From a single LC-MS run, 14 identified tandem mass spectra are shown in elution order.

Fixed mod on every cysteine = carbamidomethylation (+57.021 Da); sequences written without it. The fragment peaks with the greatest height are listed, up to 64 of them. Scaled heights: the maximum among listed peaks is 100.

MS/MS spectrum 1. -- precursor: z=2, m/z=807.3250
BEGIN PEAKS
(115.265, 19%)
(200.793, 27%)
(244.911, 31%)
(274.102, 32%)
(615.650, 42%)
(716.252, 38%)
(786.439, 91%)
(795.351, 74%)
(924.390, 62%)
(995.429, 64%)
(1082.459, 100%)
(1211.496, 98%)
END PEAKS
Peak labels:
* 795.35 = y7
* 924.39 = y8
* 995.43 = y9
* 1082.46 = y10
* 1211.50 = y11
* 274.10 = b3
Best hit: ADSEESAETEESSSR
How sure: 90%
Lower-ranked matches: none
PTMs: none | Intensity explained: 64%

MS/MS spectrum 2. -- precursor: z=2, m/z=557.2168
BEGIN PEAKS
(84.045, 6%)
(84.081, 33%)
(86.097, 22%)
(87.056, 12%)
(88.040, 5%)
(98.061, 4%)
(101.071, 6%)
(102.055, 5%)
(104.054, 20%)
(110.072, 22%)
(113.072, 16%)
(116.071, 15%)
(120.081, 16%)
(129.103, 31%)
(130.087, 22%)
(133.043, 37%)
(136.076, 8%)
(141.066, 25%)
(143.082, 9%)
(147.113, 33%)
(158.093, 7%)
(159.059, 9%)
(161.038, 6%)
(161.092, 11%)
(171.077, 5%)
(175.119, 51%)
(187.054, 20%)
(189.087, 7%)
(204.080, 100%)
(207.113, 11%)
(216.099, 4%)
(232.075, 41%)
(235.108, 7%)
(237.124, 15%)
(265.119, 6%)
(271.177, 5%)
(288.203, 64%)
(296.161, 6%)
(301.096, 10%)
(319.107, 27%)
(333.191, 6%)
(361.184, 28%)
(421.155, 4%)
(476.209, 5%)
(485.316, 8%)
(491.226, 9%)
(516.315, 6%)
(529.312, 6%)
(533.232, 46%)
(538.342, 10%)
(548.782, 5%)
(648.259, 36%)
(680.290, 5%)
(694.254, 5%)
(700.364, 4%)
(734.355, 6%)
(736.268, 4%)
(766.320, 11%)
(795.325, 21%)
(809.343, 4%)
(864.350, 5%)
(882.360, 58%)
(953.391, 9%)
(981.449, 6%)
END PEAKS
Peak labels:
* 175.12 = y1
* 361.18 = y3
* 476.21 = y4
* 533.23 = y5
* 648.26 = y6
* 795.33 = y7
* 882.36 = y8
* 953.39 = y9
* 232.08 = b2
* 319.11 = b3
* 158.09 = y1-17
* 864.35 = y8-18
* 301.10 = b3-18
* 133.04 = a1
* 204.08 = a2
* 207.11 = internal SF-28
* 235.11 = internal SF
* 88.04 = imm. D
* 120.08 = imm. F
Best hit: CASFDGDADR
How sure: 99%
Lower-ranked matches: none
PTMs: only the fixed ones | Intensity explained: 49%

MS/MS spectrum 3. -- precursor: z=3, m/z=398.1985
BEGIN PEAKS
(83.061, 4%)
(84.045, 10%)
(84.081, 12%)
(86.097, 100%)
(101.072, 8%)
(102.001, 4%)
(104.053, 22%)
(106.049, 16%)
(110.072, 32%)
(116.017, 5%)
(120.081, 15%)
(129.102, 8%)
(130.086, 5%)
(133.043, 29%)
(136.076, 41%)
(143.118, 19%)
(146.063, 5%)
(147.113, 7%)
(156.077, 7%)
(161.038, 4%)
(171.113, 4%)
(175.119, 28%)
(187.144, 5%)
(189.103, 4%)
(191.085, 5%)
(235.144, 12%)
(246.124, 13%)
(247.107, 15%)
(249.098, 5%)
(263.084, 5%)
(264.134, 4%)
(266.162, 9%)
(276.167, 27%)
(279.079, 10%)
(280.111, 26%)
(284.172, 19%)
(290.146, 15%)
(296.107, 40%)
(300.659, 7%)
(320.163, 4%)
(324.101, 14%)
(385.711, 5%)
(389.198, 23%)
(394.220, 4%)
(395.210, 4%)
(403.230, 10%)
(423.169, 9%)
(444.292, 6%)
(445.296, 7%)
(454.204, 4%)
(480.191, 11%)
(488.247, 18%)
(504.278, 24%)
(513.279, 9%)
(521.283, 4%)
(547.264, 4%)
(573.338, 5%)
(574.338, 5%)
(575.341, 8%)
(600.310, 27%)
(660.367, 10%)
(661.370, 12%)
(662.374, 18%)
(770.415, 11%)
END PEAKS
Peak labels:
* 147.11 = y1
* 284.17 = y2
* 513.28 = y4
* 600.31 = y5
* 300.66 = y5(2+)
* 770.42 = y7
* 385.71 = y7(2+)
* 324.10 = b2
* 423.17 = b3
* 480.19 = b4
* 129.10 = y1-18
* 130.09 = y1-17
* 266.16 = y2-18
* 394.22 = y3-18
* 133.04 = a1
* 296.11 = a2
* 143.12 = internal GI-28
* 171.11 = internal GI
* 320.16 = internal YVG
* 454.20 = internal STQH
* 84.05 = imm. Q-17
* 84.08 = imm. K-17
* 86.10 = imm. L/I
* 101.07 = imm. Q
* 110.07 = imm. H
* 136.08 = imm. Y
Best hit: CYVGISTQHK
How sure: 99%
Lower-ranked matches: none
PTMs: only the fixed ones | Intensity explained: 52%

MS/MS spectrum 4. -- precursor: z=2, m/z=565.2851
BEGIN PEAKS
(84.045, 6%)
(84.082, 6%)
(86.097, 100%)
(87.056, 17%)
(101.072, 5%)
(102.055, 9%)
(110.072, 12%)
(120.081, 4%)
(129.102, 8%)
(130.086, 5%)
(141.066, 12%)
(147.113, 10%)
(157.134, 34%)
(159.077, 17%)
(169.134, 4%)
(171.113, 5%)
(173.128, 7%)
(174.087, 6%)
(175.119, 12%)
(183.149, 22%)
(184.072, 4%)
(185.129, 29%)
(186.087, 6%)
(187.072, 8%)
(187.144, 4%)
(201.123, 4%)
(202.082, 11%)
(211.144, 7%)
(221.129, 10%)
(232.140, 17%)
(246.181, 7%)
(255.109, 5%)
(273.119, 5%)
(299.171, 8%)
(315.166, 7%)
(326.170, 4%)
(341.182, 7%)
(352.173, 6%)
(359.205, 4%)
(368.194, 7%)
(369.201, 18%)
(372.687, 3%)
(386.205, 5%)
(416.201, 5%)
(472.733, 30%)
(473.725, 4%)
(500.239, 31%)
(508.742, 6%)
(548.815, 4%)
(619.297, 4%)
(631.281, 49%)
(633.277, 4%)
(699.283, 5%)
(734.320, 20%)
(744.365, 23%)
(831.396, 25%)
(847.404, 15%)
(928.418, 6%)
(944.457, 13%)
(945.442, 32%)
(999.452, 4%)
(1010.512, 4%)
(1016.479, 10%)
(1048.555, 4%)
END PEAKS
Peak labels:
* 175.12 = y1
* 232.14 = y2
* 369.20 = y3
* 500.24 = y4
* 631.28 = y5
* 744.37 = y6
* 372.69 = y6(2+)
* 831.40 = y7
* 416.20 = y7(2+)
* 945.44 = y8
* 1016.48 = y9
* 508.74 = y9(2+)
* 185.13 = b2
* 299.17 = b3
* 386.21 = b4
* 352.17 = y3-17
* 928.42 = y8-17
* 999.45 = y9-17
* 368.19 = b4-18
* 157.13 = a2
* 173.13 = internal SL-28
* 174.09 = internal NS-28
* 184.07 = internal NS-18
* 186.09 = internal AN
* 201.12 = internal SL
* 202.08 = internal NS
* 255.11 = internal ANS-18
* 273.12 = internal ANS
* 315.17 = internal NSL
* 86.10 = imm. L/I
* 87.06 = imm. N
* 110.07 = imm. H
Best hit: LANSLMMHGR
How sure: 99%
Lower-ranked matches: none
PTMs: none | Intensity explained: 66%
Probably co-isolated: GEPLDEDEVK/2 at m/z 565.77, with y1 147.11, b2 187.07, y2 246.18, y5 619.30, y6 734.32, y7 847.40, y8 944.46

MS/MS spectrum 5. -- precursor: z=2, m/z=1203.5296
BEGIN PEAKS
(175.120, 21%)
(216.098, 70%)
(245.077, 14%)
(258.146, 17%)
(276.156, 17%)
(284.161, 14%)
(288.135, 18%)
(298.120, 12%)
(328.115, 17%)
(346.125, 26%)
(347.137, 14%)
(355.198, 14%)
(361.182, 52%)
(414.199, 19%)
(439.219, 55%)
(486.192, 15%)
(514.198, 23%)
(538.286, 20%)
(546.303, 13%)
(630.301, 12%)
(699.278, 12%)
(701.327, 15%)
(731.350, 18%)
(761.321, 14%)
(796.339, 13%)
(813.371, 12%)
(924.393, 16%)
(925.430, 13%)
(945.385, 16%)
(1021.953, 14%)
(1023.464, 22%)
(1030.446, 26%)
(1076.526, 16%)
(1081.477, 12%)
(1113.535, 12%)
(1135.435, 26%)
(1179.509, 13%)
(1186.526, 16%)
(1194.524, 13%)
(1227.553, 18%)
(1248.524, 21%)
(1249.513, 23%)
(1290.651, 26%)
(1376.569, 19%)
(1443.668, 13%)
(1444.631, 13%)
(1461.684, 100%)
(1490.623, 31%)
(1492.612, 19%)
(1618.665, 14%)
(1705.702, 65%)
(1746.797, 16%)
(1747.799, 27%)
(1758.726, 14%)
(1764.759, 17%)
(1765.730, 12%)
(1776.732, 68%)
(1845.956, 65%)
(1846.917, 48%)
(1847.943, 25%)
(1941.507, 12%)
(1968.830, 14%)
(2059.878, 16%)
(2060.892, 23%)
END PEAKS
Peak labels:
* 276.16 = y2
* 439.22 = y3
* 538.29 = y4
* 925.43 = y7
* 1113.54 = y9
* 1227.55 = y10
* 1461.68 = y12
* 731.35 = y12(2+)
* 1746.80 = y15
* 245.08 = b2
* 346.13 = b3
* 945.39 = b8
* 1179.51 = b10
* 258.15 = y2-18
* 1443.67 = y12-18
* 1444.63 = y12-17
* 328.12 = b3-18
* 514.20 = b4-18
* 699.28 = b6-18
* 1194.52 = p-18(2+)
* 414.20 = internal QGLD
* 1747.80 = y15+i
Best hit: EDTWQGLDPHNSTMQQVYEK
How sure: 90%
Lower-ranked matches: none
PTMs: none | Intensity explained: 33%

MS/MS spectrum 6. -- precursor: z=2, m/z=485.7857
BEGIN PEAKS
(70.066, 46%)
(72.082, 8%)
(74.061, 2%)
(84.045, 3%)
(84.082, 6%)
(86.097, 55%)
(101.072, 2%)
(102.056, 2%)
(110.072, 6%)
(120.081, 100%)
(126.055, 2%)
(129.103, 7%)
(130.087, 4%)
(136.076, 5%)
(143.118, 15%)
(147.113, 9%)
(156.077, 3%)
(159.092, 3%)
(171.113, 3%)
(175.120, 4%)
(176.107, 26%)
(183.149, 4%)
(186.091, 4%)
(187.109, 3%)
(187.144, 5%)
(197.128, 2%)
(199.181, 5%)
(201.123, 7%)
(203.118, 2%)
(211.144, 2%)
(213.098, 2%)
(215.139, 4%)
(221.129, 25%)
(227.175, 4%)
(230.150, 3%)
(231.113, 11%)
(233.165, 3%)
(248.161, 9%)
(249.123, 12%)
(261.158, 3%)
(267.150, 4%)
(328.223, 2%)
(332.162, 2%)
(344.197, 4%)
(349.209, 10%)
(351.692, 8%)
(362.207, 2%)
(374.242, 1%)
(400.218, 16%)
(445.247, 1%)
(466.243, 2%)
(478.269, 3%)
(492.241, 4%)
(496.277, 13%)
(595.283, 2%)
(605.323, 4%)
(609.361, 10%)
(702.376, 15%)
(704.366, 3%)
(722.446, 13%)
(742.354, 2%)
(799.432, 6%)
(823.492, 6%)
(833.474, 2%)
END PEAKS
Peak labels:
* 147.11 = y1
* 248.16 = y2
* 349.21 = y3
* 496.28 = y4
* 609.36 = y5
* 722.45 = y6
* 823.49 = y7
* 249.12 = b2
* 362.21 = b3
* 129.10 = y1-18
* 130.09 = y1-17
* 230.15 = y2-18
* 478.27 = y4-18
* 231.11 = b2-18
* 344.20 = b3-18
* 221.13 = a2
* 187.14 = internal TL-28
* 197.13 = internal TL-18
* 199.18 = internal LI-28
* 215.14 = internal TL
* 227.18 = internal LI
* 233.17 = internal IF-28
* 261.16 = internal IF
* 328.22 = internal TLI
* 374.24 = internal LIF
* 74.06 = imm. T
* 84.08 = imm. K-17
* 86.10 = imm. L/I
* 120.08 = imm. F
Best hit: FTLIFTTK
How sure: 99%
Lower-ranked matches: none
PTMs: none | Intensity explained: 60%

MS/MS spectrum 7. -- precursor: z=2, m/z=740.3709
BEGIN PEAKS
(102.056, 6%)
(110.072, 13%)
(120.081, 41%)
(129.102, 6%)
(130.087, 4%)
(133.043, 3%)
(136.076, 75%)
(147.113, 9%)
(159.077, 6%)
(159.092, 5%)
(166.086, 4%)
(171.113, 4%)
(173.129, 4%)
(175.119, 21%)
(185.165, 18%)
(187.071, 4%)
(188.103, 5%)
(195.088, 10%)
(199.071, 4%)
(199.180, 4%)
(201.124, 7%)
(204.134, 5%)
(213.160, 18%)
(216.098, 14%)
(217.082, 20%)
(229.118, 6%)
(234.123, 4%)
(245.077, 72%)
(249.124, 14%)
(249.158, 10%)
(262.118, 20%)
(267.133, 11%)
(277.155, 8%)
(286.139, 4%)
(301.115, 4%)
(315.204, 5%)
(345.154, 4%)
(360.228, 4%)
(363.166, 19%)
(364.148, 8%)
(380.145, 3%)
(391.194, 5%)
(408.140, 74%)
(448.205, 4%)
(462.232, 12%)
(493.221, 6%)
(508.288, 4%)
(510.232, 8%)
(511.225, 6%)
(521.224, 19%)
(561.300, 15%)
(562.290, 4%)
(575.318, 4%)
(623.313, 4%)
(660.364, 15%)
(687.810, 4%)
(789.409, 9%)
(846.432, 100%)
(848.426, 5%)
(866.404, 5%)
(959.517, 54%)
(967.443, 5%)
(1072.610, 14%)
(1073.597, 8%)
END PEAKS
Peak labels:
* 175.12 = y1
* 391.19 = y3
* 462.23 = y4
* 561.30 = y5
* 660.36 = y6
* 789.41 = y7
* 846.43 = y8
* 959.52 = y9
* 1072.61 = y10
* 245.08 = b2
* 408.14 = b3
* 521.22 = b4
* 217.08 = a2
* 380.15 = a3
* 159.08 = internal AS
* 171.11 = internal IG
* 187.07 = internal GE
* 201.12 = internal EV-28
* 229.12 = internal EV
* 249.16 = internal YL-28
* 277.16 = internal YL
* 286.14 = internal GEV
* 102.06 = imm. E
* 136.08 = imm. Y
Best hit: DEYLIGEVVASER
How sure: 99%
Lower-ranked matches: none
PTMs: none | Intensity explained: 63%
Probably co-isolated: GHFGPINTMAWHPSGTIIATGGEDGYIR/4 at m/z 739.61, with b2 195.09, y4 508.29, y5 623.31, y8 866.40, y9 967.44

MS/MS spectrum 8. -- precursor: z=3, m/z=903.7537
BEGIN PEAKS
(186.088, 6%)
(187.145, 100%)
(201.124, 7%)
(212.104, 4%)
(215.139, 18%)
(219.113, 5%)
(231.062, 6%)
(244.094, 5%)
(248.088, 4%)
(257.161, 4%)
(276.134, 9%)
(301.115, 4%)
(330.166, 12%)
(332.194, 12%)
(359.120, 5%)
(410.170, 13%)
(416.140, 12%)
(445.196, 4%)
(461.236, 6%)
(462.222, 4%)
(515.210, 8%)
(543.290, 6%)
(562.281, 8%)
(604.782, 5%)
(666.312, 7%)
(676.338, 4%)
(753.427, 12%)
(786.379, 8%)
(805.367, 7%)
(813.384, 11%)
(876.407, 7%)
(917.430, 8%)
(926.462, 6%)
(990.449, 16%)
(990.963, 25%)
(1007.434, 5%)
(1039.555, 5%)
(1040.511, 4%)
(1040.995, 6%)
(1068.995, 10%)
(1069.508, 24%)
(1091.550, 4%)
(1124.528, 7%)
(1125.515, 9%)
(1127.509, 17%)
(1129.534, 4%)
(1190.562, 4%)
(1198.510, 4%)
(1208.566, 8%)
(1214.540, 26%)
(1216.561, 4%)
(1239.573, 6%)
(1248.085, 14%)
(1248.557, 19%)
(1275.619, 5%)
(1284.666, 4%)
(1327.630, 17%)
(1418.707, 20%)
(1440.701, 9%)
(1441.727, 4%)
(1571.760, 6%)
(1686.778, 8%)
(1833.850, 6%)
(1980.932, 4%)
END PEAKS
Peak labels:
* 332.19 = y3
* 461.24 = y4
* 562.28 = y5
* 676.34 = y6
* 805.37 = y7
* 990.45 = y9
* 1127.51 = y10
* 1214.54 = y11
* 1327.63 = y12
* 1440.70 = y13
* 1571.76 = y14
* 786.38 = y14(2+)
* 1686.78 = y15
* 1980.93 = y17
* 990.96 = y17(2+)
* 1040.51 = y18(2+)
* 1069.00 = y19(2+)
* 1190.56 = y21(2+)
* 1248.09 = y22(2+)
* 215.14 = b2
* 330.17 = b3
* 445.20 = b4
* 876.41 = b8
* 1833.85 = b16
* 917.43 = b16(2+)
* 257.16 = y2-18
* 1124.53 = y20-17(2+)
* 187.15 = a2
* 186.09 = internal QG
* 201.12 = internal LS
* 231.06 = internal DD
* 244.09 = internal DQ
* 301.12 = internal DQG
* 359.12 = internal DDQ
* 410.17 = internal FFD
* 416.14 = internal DDQG
Best hit: TIDDQGVFFDMLLSHNAENTEGQK
How sure: 99%
Lower-ranked matches: none
PTMs: none | Intensity explained: 67%

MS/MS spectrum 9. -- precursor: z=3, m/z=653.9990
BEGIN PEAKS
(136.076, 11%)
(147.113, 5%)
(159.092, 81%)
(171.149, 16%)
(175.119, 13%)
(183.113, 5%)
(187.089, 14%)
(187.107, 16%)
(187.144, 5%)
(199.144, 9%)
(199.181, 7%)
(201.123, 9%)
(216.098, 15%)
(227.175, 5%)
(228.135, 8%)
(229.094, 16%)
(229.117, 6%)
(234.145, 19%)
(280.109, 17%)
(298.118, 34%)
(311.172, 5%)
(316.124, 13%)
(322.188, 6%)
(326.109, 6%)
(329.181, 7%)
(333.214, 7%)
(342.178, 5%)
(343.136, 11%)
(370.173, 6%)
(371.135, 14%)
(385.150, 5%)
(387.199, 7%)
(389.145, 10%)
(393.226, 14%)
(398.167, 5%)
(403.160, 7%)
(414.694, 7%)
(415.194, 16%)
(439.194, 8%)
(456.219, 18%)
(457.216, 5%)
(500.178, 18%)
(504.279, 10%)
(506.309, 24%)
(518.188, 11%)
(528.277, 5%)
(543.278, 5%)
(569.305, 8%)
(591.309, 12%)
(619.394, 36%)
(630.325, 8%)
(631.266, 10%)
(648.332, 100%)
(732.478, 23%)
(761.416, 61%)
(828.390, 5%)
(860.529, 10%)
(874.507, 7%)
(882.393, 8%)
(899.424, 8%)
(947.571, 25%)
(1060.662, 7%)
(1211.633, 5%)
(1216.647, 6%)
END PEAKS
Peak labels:
* 147.11 = y1
* 234.15 = y2
* 333.21 = y3
* 504.28 = y5
* 591.31 = y6
* 648.33 = y7
* 761.42 = y8
* 874.51 = y9
* 403.16 = b3
* 518.19 = b4
* 631.27 = b5
* 630.33 = y7-18
* 543.28 = y11-17(2+)
* 298.12 = b2-18
* 385.15 = b3-18
* 500.18 = b4-18
* 187.11 = internal VS
* 199.18 = internal II-28
* 201.12 = internal DI-28
* 227.18 = internal II
* 228.14 = internal IN
* 229.09 = internal NN
* 229.12 = internal DI
* 316.12 = internal GSGN
* 342.18 = internal INN
* 343.14 = internal NNN
* 371.14 = internal WSD-18
* 389.15 = internal WSD
* 456.22 = internal INNN
* 159.09 = imm. W
Best hit: [Acetyl]-SWSDIINNNLIGSGNVSK
How sure: 99%
Lower-ranked matches: none
PTMs: acetylation on the N-terminus | Intensity explained: 60%
Probably co-isolated: VVSQENNGAISQLILAFR/3 at m/z 653.70, with y1 175.12, b2 199.14, y2 322.19, y3 393.23, y4 506.31, y5 619.39, y6 732.48, b8 828.39, b9 899.42, y8 947.57

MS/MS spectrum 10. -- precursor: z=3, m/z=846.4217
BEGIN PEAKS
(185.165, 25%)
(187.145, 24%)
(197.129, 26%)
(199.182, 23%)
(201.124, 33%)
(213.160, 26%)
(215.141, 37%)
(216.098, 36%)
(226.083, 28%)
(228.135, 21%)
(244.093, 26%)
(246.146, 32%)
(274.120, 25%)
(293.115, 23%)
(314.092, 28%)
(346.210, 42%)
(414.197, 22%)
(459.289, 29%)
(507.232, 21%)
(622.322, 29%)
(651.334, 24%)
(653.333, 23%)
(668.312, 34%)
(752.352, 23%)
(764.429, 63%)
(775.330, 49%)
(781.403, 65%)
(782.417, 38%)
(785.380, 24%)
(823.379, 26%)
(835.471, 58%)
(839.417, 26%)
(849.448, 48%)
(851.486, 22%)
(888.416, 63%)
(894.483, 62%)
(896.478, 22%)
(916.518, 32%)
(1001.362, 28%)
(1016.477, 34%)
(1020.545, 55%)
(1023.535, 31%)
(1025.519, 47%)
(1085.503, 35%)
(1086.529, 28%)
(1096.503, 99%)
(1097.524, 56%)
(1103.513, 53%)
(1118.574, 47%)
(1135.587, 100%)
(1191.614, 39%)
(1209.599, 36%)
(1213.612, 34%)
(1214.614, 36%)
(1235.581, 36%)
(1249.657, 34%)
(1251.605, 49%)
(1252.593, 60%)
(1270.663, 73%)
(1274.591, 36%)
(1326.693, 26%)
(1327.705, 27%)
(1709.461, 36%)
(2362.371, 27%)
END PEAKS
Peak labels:
* 346.21 = y3
* 459.29 = y4
* 764.43 = y7
* 835.47 = y8
* 1020.55 = y10
* 1135.59 = y11
* 775.33 = b7
* 888.42 = b8
* 1016.48 = b9
* 1103.51 = b10
* 1096.50 = b20(2+)
* 1209.60 = y22-18(2+)
* 1085.50 = b10-18
* 414.20 = internal LDGQ
Best hit: TTSHFSNIQSWLDGQASAFLAQK
How sure: 90%
Lower-ranked matches: none
PTMs: none | Intensity explained: 30%

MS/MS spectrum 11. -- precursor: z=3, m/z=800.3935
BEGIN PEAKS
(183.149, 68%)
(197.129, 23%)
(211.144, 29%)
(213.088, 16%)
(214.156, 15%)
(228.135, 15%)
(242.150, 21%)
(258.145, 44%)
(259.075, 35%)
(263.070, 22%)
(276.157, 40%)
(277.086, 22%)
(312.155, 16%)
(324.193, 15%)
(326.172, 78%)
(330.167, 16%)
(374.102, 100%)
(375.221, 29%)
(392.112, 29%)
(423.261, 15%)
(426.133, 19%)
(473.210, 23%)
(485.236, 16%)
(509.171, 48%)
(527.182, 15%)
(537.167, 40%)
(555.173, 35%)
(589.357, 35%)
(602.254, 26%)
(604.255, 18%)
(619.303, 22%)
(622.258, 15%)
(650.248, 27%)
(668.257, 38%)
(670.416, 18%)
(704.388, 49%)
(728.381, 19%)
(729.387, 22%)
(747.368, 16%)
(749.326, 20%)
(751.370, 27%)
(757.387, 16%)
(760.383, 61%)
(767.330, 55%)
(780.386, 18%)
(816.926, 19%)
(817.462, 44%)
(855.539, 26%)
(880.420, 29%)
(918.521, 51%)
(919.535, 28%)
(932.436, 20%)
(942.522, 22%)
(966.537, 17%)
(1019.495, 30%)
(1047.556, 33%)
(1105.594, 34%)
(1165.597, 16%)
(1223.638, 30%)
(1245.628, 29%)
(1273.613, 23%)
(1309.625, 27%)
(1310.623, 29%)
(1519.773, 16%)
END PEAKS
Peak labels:
* 276.16 = y2
* 375.22 = y3
* 589.36 = y5
* 704.39 = y6
* 817.46 = y7
* 918.52 = y8
* 1047.56 = y9
* 1309.63 = y11
* 1519.77 = y13
* 760.38 = y13(2+)
* 816.93 = y14(2+)
* 277.09 = b2
* 392.11 = b3
* 555.17 = b4
* 668.26 = b5
* 767.33 = b6
* 880.42 = b7
* 258.15 = y2-18
* 1245.63 = y11-64
* 728.38 = y13-64(2+)
* 751.37 = y13-18(2+)
* 213.09 = b2-64
* 259.08 = b2-18
* 374.10 = b3-18
* 537.17 = b4-18
* 650.25 = b5-18
* 749.33 = b6-18
* 527.18 = a4
* 183.15 = internal LP-28
* 211.14 = internal LP
* 263.07 = internal M[Oxidation]D
* 312.16 = internal TID-18
* 326.17 = internal PID
* 330.17 = internal TID
* 426.13 = internal M[Oxidation]DY
* 473.21 = internal PIDM[Oxidation]
* 602.25 = internal PIDM[Oxidation]E
* 1310.62 = y11+i
Best hit: EM[Oxidation]DYIVLPIDM[Oxidation]ETIDTLVEK
How sure: 99%
Lower-ranked matches: none
PTMs: oxidation on M2 and oxidation on M11 | Intensity explained: 70%

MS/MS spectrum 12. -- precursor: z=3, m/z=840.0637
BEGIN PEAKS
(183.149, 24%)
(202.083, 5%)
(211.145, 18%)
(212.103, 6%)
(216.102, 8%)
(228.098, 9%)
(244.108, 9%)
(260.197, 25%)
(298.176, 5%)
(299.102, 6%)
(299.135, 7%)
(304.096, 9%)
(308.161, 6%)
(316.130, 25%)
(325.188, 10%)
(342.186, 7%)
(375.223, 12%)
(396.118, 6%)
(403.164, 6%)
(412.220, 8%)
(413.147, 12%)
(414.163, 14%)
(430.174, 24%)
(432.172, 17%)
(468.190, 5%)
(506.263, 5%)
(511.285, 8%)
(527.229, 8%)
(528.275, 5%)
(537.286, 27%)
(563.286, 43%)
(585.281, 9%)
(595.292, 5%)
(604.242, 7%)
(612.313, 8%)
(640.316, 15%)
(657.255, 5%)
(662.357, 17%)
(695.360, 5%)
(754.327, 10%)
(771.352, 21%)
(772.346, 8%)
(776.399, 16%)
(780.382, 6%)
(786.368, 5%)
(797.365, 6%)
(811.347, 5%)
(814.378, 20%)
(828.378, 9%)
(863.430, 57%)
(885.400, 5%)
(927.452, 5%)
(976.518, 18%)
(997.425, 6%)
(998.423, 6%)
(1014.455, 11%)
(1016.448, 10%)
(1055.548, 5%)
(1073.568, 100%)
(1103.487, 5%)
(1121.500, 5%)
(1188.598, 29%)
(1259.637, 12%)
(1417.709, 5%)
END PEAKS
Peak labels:
* 260.20 = y2
* 375.22 = y3
* 506.26 = y4
* 563.29 = y5
* 662.36 = y6
* 776.40 = y7
* 863.43 = y8
* 976.52 = y9
* 1073.57 = y10
* 537.29 = y10(2+)
* 1188.60 = y11
* 1259.64 = y12
* 1417.71 = y14
* 316.13 = b2
* 430.17 = b3
* 527.23 = b4
* 640.32 = b5
* 771.35 = b6
* 828.38 = b7
* 1014.46 = b8
* 1055.55 = y10-18
* 413.15 = b3-17
* 754.33 = b6-17
* 811.35 = b7-17
* 997.43 = b8-17
* 612.31 = a5
* 183.15 = internal PL-28
* 202.08 = internal SN
* 211.15 = internal PL
* 212.10 = internal NP
* 244.11 = internal GW
* 298.18 = internal PLS
* 304.10 = internal GMD
* 325.19 = internal NPL
* 342.19 = internal PLM
* 403.16 = internal VGMD
* 412.22 = internal PLSN
* 998.42 = b8-17+i
Best hit: WENPLMGWSGTADPLSNVGMDLK
How sure: 99%
Lower-ranked matches: none
PTMs: none | Intensity explained: 77%

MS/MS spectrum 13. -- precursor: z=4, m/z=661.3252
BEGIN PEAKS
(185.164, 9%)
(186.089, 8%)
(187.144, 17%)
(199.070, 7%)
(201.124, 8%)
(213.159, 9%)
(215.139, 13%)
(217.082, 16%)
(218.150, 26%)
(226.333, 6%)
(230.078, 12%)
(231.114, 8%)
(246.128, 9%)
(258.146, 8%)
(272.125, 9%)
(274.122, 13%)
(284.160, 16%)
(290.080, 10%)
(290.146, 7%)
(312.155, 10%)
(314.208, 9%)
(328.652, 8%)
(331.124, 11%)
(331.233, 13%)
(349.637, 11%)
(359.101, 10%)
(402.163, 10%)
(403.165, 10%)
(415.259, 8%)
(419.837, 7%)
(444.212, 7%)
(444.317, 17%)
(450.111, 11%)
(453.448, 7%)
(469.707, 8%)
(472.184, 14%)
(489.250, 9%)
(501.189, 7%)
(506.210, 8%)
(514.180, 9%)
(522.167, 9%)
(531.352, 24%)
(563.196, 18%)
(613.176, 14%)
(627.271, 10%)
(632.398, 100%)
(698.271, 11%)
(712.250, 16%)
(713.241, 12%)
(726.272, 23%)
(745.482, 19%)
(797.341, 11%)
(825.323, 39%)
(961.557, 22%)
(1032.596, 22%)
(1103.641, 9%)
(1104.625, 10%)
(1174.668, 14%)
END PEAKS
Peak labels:
* 218.15 = y2
* 331.23 = y3
* 444.32 = y4
* 531.35 = y5
* 632.40 = y6
* 745.48 = y7
* 961.56 = y9
* 1032.60 = y10
* 1103.64 = y11
* 1174.67 = y12
* 274.12 = b2
* 403.17 = b3
* 563.20 = b4
* 825.32 = b6
* 201.12 = y2-17
* 314.21 = y3-17
* 415.26 = y8-17(2+)
* 246.13 = a2
* 185.16 = internal VL-28
* 186.09 = internal NA
* 187.14 = internal LT-28
* 199.07 = internal TD-18
* 213.16 = internal VL
* 215.14 = internal LT
* 217.08 = internal TD
* 230.08 = internal DN
* 272.13 = internal AEA
* 290.08 = internal CE
* 331.12 = internal TDN
* 402.16 = internal TDNA
* 444.21 = internal LTDN
* 450.11 = internal CEC
* 613.18 = internal CECY
Best hit: ICECYVLTDNAEAAADTITSLIAK
How sure: 99%
Lower-ranked matches: none
PTMs: only the fixed ones | Intensity explained: 68%

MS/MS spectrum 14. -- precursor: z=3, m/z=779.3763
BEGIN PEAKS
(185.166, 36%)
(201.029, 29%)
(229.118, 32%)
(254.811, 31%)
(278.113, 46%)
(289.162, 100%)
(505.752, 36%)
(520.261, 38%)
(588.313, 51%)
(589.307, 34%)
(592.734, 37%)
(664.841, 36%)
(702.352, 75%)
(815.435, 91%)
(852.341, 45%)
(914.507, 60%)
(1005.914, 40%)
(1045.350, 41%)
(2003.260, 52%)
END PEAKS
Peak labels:
* 289.16 = y2
* 588.31 = y5
* 702.35 = y6
* 815.44 = y7
* 914.51 = y8
* 278.11 = b2
* 229.12 = internal DI
Best hit: YNMEFFQAYDIVLNALDNR
How sure: 90%
Lower-ranked matches: none
PTMs: none | Intensity explained: 50%

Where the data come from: Protein digestion was performed with trypsin. Fragmentation used: HCD.